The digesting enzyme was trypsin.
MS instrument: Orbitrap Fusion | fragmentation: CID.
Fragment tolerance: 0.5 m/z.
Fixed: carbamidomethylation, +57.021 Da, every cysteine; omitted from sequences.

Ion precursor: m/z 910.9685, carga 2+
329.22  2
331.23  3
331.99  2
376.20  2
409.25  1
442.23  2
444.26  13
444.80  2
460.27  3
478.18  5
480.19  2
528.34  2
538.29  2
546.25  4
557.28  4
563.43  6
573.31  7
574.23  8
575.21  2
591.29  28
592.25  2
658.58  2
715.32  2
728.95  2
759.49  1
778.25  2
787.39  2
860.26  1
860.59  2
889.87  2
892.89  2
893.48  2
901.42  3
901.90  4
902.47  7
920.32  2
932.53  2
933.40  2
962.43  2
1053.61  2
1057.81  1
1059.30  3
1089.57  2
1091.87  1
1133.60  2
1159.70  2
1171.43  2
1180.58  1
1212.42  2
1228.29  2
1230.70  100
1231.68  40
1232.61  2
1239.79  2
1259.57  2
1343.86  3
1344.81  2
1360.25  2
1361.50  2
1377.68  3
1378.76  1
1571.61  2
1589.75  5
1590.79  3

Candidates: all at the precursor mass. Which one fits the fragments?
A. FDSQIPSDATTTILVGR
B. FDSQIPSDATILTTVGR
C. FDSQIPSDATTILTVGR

Choice A, FDSQIPSDATTTILVGR.

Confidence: firm, 99%
Fragment ions: 331.23 y3 | 444.26 y4 | 557.28 y5 | 658.58 y6 | 759.49 y7 | 1133.60 y11 | 1230.70 y12 | 1343.86 y13 | 478.18 b4 | 591.29 b5 | 1377.68 b13 | 1589.75 b15 | 460.27 b4-H2O | 573.31 b5-H2O | 574.23 b5-NH3 | 563.43 a5 | 901.90 prec-H2O^2+ | 575.21 b5-NH3 13C | 592.25 b5 13C | 1231.68 y12 13C | 1344.81 y13 13C | 1378.76 b13 13C | 1590.79 b15 13C